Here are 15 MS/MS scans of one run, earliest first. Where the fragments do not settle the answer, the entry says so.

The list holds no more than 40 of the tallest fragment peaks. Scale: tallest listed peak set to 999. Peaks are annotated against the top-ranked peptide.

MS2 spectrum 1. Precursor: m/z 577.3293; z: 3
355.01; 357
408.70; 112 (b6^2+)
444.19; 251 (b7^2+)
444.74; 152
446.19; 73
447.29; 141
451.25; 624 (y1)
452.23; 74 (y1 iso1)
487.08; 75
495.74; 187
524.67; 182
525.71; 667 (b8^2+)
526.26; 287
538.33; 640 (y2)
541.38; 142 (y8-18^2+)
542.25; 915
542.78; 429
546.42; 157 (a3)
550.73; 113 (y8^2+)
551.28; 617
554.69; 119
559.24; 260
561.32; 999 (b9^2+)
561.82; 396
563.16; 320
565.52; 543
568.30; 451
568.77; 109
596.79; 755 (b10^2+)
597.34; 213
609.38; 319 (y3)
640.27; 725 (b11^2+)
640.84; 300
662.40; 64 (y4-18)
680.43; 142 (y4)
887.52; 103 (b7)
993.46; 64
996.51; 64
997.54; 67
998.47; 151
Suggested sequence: [TMTpro]-PTAGNAAYAASK[TMTpro]
Certainty: 90%

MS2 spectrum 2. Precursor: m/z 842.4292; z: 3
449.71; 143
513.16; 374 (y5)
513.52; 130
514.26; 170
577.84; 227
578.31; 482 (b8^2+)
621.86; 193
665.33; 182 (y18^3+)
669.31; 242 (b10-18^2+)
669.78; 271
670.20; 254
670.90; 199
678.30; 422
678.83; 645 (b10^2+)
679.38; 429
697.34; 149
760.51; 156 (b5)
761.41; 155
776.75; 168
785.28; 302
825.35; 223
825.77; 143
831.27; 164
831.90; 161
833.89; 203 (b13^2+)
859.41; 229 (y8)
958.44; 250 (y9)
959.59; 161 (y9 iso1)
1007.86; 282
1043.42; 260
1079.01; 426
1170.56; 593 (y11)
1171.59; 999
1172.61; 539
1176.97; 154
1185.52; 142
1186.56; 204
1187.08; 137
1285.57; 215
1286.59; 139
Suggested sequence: [TMTpro]-GVAVEHQESNPDVSC[Carbamidomethyl]VAAPVR
Certainty: 90%

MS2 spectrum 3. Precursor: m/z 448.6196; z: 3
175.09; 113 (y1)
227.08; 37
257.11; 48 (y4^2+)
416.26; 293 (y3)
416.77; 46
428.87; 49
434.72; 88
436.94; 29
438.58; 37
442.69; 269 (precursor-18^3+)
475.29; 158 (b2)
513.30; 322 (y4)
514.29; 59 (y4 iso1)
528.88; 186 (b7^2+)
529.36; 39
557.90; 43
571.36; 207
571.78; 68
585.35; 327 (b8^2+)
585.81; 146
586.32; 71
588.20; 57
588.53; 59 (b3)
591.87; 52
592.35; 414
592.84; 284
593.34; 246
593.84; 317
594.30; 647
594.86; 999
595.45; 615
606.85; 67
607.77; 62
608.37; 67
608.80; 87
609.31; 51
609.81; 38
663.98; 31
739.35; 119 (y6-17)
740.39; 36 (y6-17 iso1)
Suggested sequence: [TMTpro]-LGISRPQLR
Certainty: 99%

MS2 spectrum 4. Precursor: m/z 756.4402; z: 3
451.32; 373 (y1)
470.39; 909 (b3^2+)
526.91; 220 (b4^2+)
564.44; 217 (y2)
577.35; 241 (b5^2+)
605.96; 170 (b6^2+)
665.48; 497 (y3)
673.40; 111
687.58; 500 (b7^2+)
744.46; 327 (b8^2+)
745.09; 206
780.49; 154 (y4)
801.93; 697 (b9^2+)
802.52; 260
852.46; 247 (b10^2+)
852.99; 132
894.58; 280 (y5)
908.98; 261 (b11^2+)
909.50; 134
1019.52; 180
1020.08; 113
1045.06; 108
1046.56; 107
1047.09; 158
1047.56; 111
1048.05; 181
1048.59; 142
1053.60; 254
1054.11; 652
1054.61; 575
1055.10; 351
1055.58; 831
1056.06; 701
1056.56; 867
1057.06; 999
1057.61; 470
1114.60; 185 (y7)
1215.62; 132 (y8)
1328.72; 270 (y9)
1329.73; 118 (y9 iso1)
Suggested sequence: [TMTpro]-K[TMTpro]SDITGYNDTLK[TMTpro]
Certainty: 99%

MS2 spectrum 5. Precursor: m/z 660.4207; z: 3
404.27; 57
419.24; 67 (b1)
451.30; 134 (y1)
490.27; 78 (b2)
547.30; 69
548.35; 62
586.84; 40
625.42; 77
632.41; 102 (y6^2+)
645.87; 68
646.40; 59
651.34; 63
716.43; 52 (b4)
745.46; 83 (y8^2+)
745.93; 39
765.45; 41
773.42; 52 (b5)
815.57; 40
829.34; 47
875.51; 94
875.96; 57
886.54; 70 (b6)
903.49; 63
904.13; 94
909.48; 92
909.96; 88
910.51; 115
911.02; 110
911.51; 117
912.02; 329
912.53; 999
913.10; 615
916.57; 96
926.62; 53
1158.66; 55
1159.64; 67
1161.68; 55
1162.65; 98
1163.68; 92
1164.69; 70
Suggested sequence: [TMTpro]-NAPEGLK[TMTpro]PLK[TMTpro]
Certainty: 90%

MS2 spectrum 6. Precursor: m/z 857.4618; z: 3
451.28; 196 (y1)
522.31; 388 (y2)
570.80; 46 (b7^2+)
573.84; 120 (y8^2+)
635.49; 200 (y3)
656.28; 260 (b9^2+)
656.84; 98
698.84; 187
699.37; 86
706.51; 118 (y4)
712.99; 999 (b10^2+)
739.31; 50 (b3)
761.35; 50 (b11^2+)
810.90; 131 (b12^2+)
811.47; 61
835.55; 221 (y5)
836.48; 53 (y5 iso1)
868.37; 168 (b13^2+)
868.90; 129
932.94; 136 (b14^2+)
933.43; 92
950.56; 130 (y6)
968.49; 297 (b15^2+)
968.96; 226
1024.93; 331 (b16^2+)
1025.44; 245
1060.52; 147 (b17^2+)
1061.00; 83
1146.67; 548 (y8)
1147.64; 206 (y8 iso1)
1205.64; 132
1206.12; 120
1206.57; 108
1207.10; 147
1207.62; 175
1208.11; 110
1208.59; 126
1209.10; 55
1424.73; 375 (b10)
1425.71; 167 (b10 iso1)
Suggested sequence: [TMTpro]-YRDGSQENGIPVDEAIAK[TMTpro]
Certainty: 99%

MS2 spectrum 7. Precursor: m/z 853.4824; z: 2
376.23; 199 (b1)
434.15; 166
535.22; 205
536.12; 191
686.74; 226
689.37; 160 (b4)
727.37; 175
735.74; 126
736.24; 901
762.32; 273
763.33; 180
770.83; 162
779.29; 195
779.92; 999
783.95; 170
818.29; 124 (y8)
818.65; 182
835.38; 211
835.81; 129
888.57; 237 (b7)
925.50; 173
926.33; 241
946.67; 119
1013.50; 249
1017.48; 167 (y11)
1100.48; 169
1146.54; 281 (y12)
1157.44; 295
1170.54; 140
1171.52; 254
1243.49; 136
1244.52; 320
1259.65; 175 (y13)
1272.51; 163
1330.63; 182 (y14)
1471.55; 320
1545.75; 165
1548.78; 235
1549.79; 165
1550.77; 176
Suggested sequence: [TMTpro]-AAIEAGAPAGSLFAR
Certainty: 90%

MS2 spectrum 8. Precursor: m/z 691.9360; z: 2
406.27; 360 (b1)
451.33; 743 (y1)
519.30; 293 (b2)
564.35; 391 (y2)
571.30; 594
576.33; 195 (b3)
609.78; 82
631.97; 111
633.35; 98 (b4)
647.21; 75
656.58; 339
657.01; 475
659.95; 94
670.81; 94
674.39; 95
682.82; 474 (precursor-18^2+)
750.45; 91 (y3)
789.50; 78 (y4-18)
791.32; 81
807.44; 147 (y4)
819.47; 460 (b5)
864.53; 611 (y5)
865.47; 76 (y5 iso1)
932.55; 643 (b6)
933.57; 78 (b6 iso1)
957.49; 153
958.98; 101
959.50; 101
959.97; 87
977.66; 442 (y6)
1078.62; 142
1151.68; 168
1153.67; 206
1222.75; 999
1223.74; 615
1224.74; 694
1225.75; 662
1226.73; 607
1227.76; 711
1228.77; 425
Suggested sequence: [TMTpro]-TIGGWIK[TMTpro]
Certainty: 99%

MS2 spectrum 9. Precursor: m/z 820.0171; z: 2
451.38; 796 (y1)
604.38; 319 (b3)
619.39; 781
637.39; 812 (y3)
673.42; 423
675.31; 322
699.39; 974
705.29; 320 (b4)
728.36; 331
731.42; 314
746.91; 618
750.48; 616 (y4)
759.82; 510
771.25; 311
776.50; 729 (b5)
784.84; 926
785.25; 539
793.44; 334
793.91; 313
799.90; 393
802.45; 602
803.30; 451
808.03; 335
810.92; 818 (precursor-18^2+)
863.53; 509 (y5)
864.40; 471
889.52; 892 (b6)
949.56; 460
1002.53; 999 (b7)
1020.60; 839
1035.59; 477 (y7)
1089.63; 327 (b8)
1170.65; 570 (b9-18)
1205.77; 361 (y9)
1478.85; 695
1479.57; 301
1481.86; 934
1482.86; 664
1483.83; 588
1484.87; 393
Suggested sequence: [TMTpro]-EGLTAIISVK[TMTpro]
Certainty: 99%

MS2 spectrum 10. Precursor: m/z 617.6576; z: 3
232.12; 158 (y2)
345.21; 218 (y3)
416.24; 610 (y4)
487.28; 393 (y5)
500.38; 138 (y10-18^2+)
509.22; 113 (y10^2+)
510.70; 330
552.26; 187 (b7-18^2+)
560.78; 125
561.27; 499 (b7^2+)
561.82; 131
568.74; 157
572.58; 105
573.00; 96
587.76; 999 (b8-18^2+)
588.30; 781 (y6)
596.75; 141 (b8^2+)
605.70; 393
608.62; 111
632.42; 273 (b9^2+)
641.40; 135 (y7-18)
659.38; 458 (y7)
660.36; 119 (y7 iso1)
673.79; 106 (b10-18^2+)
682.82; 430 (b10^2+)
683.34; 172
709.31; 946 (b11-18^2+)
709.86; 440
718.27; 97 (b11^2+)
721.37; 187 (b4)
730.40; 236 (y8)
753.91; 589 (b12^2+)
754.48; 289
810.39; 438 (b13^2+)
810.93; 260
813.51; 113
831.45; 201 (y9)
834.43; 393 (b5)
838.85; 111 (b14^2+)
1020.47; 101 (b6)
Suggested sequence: [TMTpro]-DDGELWTAATAALGR
Certainty: 99%

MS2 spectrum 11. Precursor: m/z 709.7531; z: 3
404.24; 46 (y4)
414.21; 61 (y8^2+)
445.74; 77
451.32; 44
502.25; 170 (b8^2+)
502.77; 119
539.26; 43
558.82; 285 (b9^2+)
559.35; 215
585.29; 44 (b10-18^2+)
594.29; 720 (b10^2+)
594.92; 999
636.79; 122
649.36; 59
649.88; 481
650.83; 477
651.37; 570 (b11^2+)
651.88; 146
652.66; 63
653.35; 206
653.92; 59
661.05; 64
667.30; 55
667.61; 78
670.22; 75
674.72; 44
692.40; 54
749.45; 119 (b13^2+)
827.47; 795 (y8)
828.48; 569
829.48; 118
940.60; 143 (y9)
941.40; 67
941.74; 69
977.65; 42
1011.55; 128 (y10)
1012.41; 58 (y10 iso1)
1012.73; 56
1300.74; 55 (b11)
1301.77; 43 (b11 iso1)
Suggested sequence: [TMTpro]-LGEGTGALLALPVVQSAAR
Certainty: 90%

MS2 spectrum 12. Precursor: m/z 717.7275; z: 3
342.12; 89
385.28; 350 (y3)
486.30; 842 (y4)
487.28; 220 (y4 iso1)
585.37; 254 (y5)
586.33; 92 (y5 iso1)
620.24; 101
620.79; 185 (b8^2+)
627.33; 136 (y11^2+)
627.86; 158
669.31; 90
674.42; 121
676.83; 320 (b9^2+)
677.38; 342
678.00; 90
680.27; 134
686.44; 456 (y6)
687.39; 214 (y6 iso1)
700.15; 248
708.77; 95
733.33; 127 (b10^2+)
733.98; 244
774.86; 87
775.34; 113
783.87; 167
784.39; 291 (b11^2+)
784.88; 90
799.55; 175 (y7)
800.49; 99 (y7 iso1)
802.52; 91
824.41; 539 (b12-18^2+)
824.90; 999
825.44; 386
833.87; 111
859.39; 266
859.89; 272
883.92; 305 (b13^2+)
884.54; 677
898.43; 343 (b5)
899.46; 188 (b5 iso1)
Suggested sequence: [TMTpro]-MSVFEPDELITVTPLR
Certainty: 90%

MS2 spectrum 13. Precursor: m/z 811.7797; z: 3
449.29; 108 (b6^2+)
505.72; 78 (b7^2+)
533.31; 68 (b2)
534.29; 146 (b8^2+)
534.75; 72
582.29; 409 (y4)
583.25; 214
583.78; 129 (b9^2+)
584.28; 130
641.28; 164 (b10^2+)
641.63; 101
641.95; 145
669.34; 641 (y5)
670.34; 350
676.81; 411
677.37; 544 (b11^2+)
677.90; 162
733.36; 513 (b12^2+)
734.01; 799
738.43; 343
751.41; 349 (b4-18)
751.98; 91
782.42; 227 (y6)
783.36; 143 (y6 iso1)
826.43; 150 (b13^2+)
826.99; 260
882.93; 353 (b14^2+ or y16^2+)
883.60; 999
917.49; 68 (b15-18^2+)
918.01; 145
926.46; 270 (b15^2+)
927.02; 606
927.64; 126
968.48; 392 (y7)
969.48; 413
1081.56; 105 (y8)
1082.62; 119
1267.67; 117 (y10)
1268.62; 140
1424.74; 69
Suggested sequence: [TMTpro]-LDHVAGLGVDAIWLSPFYR
Certainty: 99%

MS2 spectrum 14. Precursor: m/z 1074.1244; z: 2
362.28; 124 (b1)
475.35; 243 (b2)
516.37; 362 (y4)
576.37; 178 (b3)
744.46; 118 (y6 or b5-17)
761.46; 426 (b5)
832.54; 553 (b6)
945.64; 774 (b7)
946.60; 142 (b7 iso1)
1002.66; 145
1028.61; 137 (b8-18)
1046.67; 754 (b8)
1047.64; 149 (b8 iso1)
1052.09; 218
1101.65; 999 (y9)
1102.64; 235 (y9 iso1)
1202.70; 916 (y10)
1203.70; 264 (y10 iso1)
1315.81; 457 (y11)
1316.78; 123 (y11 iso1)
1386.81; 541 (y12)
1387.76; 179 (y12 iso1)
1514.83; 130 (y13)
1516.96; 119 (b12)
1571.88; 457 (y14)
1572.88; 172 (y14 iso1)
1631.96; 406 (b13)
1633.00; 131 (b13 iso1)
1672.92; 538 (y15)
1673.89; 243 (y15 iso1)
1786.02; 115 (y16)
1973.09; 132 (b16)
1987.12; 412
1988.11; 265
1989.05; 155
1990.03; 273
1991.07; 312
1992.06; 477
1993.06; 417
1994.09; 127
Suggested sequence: [TMTpro]-GITGQAITPFLLDELVR
Certainty: 99%

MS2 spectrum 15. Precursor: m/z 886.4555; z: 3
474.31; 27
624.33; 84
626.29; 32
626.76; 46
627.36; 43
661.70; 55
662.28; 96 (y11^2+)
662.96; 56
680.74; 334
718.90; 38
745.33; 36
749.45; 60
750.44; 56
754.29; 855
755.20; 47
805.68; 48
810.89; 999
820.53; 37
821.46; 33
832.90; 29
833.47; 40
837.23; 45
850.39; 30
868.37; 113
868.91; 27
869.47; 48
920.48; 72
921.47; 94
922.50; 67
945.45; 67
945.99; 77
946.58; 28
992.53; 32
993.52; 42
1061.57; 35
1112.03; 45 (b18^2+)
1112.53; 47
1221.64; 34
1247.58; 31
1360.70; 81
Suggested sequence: [TMTpro]-EGSSQDWAGIQFGEIELAFIR
Certainty: 60%
Runners-up: something else [40%]

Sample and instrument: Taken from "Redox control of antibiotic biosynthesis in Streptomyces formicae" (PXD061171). Sample source (organism): Streptomyces formicae. Sample conditions: material: whole-cell biomass; medium: SFM agar; time: 5 days growth. The proteins had been digested by trypsin. Fragmentation was carried out by CID, with Orbitrap Eclipse as the instrument. MS2 resolution: low (0.5 m/z tolerance).